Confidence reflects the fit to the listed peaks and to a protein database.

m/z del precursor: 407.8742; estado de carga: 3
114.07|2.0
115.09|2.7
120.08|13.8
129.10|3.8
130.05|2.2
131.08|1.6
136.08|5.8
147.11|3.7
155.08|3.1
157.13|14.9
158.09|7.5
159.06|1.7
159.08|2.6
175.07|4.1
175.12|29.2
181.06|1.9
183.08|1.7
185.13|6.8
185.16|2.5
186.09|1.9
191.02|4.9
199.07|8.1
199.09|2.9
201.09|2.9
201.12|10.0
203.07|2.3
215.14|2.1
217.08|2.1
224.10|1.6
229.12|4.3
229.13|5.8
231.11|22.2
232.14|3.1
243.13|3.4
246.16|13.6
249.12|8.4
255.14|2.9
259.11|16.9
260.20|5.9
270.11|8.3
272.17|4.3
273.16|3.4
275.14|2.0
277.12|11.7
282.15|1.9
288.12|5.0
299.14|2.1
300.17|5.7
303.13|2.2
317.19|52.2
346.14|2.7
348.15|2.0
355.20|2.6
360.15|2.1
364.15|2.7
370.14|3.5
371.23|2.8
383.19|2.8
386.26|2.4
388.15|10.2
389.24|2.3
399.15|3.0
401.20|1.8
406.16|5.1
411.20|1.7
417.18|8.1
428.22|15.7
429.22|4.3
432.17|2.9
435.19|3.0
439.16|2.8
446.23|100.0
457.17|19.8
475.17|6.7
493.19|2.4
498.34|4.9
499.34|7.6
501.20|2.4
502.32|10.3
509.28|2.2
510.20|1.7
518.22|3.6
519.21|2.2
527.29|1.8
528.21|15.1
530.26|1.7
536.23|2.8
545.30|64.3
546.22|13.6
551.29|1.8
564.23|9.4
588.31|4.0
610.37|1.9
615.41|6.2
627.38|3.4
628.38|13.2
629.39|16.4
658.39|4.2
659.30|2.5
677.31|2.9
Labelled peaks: {"y1 +R": 175.12, "y2 +A": 246.16, "y3 +A": 317.19, "y4 +E": 446.23, "y5 +V": 545.30, "y5++": 273.16, "y6 +I": 658.39, "b2 +EF": 277.12, "b3 +E": 406.16, "b4 +S": 493.19, "b5 +A": 564.23, "b6 +I": 677.31, "y1-NH3": 158.09, "y2-NH3": 229.13, "y3-NH3": 300.17, "y4-H2O": 428.22, "y5-H2O": 527.29, "b2-H2O": 259.11, "b3-H2O": 388.15, "b5-H2O": 546.22, "b6-H2O": 659.30, "a2": 249.12, "a5": 536.23, "int. SA-CO": 131.08, "int. AI-CO": 157.13, "int. SA": 159.08, "int. EA-H2O": 183.08, "int. AI": 185.13, "int. ES-H2O": 199.07, "int. EA": 201.09, "int. VE-CO": 201.12, "int. ES": 217.08, "int. VE": 229.12, "int. ESA-H2O": 270.11, "int. ESA": 288.12, "int. FES-H2O": 346.14, "int. FES": 364.15, "int. SAIV": 371.23, "int. ESAI": 401.20, "int. FESA": 435.19, "imm F": 120.08}
Best hit: EFESAIVEAAR (prob. 99%)
Modifications: none
Formula: C53H84N14O19
Precursor mass error: -2.4 ppm
Intensity explained: 65%
Bond coverage: 9 of 10
Protein match: Spliceosome associated factor 3, U4/U6 recycling protein (SART3, Q15020)
Position in protein: 233-243
Species: Homo sapiens
Precursor neutral mass: 1220.601 Da
Order taken from the database: E1-F2

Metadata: The sample comes from Homo sapiens. The protein sample was treated with trypsin for digestion. Dissociation method: HCD.